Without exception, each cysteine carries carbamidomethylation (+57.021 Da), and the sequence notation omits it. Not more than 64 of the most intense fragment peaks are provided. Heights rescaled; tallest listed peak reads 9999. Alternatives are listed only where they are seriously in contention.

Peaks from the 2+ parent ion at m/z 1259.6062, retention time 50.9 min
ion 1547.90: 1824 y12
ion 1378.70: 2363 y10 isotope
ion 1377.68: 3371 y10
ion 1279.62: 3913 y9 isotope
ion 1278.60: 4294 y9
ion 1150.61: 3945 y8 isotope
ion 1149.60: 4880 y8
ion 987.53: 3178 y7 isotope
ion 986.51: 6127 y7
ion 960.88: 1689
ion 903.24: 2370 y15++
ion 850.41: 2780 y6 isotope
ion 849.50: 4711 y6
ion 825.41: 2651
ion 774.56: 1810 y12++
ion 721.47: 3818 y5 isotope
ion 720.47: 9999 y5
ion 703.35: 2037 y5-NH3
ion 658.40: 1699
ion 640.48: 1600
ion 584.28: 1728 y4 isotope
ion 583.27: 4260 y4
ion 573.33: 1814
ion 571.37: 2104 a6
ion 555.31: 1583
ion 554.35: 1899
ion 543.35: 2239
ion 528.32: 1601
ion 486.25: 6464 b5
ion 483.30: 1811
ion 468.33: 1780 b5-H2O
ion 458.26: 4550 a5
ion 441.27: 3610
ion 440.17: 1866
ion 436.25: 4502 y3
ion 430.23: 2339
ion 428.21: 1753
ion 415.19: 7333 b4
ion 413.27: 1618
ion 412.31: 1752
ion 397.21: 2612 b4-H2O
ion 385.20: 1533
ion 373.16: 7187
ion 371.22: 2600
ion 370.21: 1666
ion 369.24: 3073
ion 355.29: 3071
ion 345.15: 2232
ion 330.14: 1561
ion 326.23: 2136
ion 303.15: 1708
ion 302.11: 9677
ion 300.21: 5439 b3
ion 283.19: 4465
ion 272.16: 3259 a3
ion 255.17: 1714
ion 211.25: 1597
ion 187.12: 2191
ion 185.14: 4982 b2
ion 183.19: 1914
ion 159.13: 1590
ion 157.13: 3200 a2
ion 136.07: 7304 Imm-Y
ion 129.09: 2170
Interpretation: LADDALN(+0.98)GVTGLVEYHEHFNRF
Certainty: 0.85
Modified residues: deamidation on N7 | Elemental formula: C113H164N30O36 | Monoisotopic mass: 2517.1925 Da | Source protein: Uncharacterized N-acetyltransferase YhbS (yhbS, P63419)

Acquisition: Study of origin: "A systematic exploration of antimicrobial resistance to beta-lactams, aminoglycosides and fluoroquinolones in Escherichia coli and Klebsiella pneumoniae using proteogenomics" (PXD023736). In terms of species, the sample is from Escherichia coli. Sample details: material: cell pellet; medium: Mueller-Hinton II broth; time: overnight culture. The digesting enzyme was trypsin. The fragmentation method was HCD, and the measurements were made on Orbitrap Fusion Lumos. Fragment masses are of low resolution, good to about 0.5 m/z.